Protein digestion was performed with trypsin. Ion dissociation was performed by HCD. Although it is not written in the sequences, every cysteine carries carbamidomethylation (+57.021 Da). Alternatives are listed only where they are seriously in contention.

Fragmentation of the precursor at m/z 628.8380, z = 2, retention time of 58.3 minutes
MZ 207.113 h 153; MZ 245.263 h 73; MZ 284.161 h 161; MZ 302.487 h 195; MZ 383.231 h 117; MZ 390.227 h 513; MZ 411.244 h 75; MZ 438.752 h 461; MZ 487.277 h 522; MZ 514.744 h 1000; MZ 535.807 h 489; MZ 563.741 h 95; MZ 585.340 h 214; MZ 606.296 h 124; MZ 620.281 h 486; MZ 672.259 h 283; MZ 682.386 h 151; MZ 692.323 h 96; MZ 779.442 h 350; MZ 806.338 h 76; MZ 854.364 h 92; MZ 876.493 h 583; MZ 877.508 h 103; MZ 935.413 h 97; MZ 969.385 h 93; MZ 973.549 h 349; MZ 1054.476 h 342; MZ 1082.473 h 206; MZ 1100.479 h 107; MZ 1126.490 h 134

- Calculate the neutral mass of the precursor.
  1255.661 Da, found by subtracting 1.00728 from the m/z and multiplying the difference by 2.

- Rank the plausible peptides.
  1. ADPPPPPLPAER (99%)

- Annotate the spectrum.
  390.227 -> y7^2, 438.752 -> y8^2, 487.277 -> y9^2, 535.807 -> y10^2, 585.340 -> y5, 682.386 -> y6, 779.442 -> y7, 876.493 -> y8, 973.549 -> y9

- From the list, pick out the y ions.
  y5, y6, y7, y8, y9 and y10.

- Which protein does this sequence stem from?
  Beta-1,3-N-acetylglucosaminyltransferase lunatic fringe (LFNG, Q8NES3), residues 26 to 37.

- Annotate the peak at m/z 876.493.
  m/z: 876.493 | Ion: y8 | Description: the last 8 residues (PPPLPAER), charge 1+